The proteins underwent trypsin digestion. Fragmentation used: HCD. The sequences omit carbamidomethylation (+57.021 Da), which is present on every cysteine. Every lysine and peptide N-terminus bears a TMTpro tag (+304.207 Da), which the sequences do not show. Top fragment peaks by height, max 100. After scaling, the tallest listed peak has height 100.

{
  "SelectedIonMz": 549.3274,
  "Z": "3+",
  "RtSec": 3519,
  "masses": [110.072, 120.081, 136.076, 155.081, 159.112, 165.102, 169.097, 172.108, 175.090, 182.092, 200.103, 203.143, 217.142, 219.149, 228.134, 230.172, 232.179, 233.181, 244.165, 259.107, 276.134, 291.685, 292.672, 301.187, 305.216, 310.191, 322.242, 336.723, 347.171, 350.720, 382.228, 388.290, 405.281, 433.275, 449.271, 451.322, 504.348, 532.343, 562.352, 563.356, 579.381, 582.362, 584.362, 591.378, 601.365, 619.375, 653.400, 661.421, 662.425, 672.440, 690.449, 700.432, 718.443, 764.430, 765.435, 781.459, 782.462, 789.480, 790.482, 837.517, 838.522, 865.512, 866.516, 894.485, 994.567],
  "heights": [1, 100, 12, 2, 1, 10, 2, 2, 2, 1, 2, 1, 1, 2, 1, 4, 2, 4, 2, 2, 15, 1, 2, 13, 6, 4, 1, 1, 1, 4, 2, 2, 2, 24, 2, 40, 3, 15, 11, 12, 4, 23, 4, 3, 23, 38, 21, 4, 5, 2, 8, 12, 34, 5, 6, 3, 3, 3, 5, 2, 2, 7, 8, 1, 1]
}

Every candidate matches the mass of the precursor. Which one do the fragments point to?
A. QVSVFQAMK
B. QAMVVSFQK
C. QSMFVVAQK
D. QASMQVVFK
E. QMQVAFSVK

A. Matches (b and y ions) = 10 for A, 3 for B, 3 for C, 2 for D and 2 for E.

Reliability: firm, 99%
Annotated peaks:
y1: 451.322
y2: 582.362
y2^2: 291.685
y3: 653.400
y4: 781.459
b1: 433.275
b2: 532.343
b3: 619.375
b4: 718.443
b5: 865.512
y4-17: 764.430
b3-18: 601.365
b4-18: 700.432
a1: 405.281
a2: 504.348
a3: 591.378
a4: 690.449
a5: 837.517
QA-28 internal: 172.108
QA internal: 200.103
FQ internal: 276.134
FQA internal: 347.171
Imm-F: 120.081
intact tag: 305.216
a5 M+1: 838.522